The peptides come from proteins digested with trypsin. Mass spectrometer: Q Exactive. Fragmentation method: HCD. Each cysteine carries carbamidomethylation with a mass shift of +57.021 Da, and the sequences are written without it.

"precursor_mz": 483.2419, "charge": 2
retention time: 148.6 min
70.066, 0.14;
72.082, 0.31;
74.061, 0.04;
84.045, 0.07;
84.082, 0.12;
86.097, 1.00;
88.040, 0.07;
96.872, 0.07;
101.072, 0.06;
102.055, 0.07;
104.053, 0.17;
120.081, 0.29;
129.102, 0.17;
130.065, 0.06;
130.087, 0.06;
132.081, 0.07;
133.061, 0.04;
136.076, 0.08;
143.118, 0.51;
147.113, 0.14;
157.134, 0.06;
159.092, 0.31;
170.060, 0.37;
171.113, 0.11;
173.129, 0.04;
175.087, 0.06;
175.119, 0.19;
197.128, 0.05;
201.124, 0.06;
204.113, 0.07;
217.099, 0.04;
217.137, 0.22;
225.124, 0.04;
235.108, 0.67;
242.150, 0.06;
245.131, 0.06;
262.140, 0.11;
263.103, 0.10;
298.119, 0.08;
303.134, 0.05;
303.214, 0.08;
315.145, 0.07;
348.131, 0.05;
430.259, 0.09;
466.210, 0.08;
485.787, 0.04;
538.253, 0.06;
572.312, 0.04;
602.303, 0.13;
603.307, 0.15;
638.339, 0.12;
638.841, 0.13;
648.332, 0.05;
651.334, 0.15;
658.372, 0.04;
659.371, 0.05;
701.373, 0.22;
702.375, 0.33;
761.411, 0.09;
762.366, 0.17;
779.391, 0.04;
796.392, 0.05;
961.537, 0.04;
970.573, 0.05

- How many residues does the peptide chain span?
  It contains 7 residues.

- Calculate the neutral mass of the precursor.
  964.469 Da, calculated as (m/z − 1.00728) × 2.

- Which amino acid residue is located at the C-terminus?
  Lysine, written K.

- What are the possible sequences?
  WQLFEDK 99%

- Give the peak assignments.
  y1: 147.113
y2: 262.140
y4: 538.253
y5: 651.334
y6: 779.391
b2: 315.145
y1-H2O: 129.102
y1-NH3: 130.087
y6-NH3: 762.366
b2-NH3: 298.119
imm. E-H2O: 84.045
imm. K-NH3: 84.082
imm. L/I: 86.097
imm. D: 88.040
imm. Q: 101.072
imm. E: 102.055
imm. F: 120.081
imm. W: 159.092